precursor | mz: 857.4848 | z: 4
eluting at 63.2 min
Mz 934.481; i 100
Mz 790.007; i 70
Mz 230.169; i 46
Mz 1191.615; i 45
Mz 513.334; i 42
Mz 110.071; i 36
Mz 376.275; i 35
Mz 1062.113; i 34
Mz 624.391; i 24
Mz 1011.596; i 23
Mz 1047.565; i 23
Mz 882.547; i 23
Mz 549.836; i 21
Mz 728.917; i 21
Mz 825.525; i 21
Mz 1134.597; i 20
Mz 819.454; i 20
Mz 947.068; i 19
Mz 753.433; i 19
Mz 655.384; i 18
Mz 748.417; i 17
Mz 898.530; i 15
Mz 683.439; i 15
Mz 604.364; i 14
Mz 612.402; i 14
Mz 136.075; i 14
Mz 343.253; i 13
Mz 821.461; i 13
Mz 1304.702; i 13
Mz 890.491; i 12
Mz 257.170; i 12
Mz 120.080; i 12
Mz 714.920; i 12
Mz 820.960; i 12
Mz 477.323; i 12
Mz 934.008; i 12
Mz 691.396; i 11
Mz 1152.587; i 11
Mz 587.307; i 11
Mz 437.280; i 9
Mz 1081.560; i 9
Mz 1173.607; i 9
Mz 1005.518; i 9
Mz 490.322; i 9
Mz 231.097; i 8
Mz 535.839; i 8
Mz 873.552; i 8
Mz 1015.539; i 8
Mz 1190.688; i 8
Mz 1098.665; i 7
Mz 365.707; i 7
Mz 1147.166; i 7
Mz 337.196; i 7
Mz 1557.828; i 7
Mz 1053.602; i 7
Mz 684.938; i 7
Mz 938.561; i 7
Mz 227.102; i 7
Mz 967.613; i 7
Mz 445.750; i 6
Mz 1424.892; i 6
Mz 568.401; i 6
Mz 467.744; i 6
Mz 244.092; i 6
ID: (tmt)-IFNSGADLSGITEENAPLK(tmt)LSQAVHK(tmt) [99%]
Molecular formula: C144[13C]12H255N36[15N]3O46; Calculated mass: 3425.9127 Da; Mass error: -0.8 ppm; Explained intensity: 68%; Cleavages seen: 21 of 25; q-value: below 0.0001; Protein: Alpha-1-antitrypsin 1-5 (Serpina1e, Q00898); Residues: 329-354; Measured neutral mass: 3425.910 Da; Order taken from the database: T12-E13, P17-L18, K19-L20, S21-Q22
Assigned peaks: 934.481 (b7); 790.007 (y10++); 230.169 (intact tag); 1191.615 (b10); 513.334 (y2); 110.071 (H immonium); 376.275 (y1); 1062.113 (y15++); 1047.565 (b8); 882.547 (y12++); 825.525 (y11++); 1134.597 (b9); 819.454 (b6); 947.068 (y13++); 748.417 (b5); 898.530 (y6); 683.439 (y4); 604.364 (b3); 612.402 (y3); 343.253 (b1); 1304.702 (b11); 257.170 (y2++); 120.080 (F immonium); 691.396 (b4); 1173.607 (b10-H2O); 490.322 (b2); 231.097 (internal-TE); 1190.688 (y18++); 1147.166 (y17++); 1053.602 (y15-NH3++); 684.938 (y8++); 938.561 (y13-NH3++); 568.401 (internal-PLK(tmt)); 244.092 (internal-EN)
Another precursor seems to contribute: (tmt)-ASQK(tmt)PQPNFPSPEYMIFDHEFTK(tmt)/4 at m/z 857.20, with 477.323 (y2); 624.391 (y3); 753.433 (y4); 873.552 (b4); 890.491 (y5); 1005.518 (y6); 1098.665 (b6); 1152.587 (y7)

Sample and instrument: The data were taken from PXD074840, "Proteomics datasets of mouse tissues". Sample organism: Mus musculus. Recorded for this sample: strain: C57BL/6N; sex: male and female mixed in TMT set. Cleavage enzyme: trypsin. Tandem mass spectra were obtained on Orbitrap Exploris 240 by means of HCD fragmentation.